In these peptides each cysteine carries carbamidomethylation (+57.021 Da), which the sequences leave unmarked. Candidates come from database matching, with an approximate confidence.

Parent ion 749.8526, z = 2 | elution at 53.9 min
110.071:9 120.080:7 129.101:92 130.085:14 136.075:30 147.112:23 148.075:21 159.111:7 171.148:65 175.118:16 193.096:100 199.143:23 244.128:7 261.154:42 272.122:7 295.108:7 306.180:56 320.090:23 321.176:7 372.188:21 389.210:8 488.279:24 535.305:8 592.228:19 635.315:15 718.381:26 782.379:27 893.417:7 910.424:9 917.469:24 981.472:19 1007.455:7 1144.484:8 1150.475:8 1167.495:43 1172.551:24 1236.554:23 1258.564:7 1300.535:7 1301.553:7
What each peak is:
- y1 +K, 147.112
- y2 +N, 261.154
- y3 +Q, 389.210
- y4 +V, 488.279
- y5 +M(ox), 635.315
- y6 +F, 782.379
- y8 +AQ, 981.472
- b2 +VV, 199.143
- y1-H2O, 129.101
- y1-NH3, 130.085
- y2-NH3, 244.128
- y3-NH3, 372.188
- y6-CH4SO, 718.381
- y7-NH3, 893.417
- y11-CH4SO, 1236.554
- a2, 171.148
- internal-VGD, 272.122
- internal-GDM(ox), 320.090
- imm(F), 120.080
Proposed peptides:
1) VVGDM(ox)AQFM(ox)VQNK, almost certain, 99%
Bond coverage: 8 of 12
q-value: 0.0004
Protein match: pyruvate carboxylase (MEDL_25754, A0A8S3RTJ0)
Species: Mytilus edulis
Stretches of unproven order: G3-M5, A6-Q7

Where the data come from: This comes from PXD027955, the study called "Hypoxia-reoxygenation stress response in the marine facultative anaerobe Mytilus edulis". The sample material stems from Mytilus edulis. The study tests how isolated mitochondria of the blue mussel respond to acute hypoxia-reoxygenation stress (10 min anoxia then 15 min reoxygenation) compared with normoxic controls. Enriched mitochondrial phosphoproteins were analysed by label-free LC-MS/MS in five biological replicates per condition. Recorded for this sample: material: digestive gland mitochondria; extract: phosphoprotein enrichment; treatment: normoxic control. Protease: trypsin. The instrument was Q Exactive.